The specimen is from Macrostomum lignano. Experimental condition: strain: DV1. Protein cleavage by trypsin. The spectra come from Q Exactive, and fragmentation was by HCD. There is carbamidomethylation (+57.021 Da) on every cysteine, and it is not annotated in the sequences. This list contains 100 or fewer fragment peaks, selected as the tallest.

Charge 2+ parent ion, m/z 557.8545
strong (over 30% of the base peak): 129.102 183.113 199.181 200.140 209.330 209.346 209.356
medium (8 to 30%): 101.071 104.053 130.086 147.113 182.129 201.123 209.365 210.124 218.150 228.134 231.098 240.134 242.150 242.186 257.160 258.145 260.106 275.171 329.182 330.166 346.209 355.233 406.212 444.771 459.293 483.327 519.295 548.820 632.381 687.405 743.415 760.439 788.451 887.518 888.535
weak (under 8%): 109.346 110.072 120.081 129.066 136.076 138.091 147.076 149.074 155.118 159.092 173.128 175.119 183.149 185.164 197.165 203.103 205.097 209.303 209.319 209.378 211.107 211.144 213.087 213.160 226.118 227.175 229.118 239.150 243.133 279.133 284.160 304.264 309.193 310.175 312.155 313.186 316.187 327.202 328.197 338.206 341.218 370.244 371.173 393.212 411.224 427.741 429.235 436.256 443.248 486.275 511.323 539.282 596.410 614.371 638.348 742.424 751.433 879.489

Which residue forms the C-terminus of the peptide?
Lysine (K).

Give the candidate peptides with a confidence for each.
LLKQLIMQK, near certain

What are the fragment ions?
129.102 y(1)-H2O, 199.181 a(2), 147.113 y(1), 406.212 y(3), 888.535 y(7), 101.071 immonium Q, 130.086 y(1)-NH3, 258.145 y(2)-NH3, 444.771 y(7)^2+, 760.439 y(6), 519.295 y(4), 632.381 y(5), 743.415 y(6)-NH3, 275.171 y(2), 355.233 internal QLI, 104.053 immonium M, 483.327 b(4), 257.160 y(2)-H2O, 227.175 b(2), 596.410 b(5), 370.244 internal LKQ, 486.275 internal QLIM, 436.256 y(7)-NH3^2+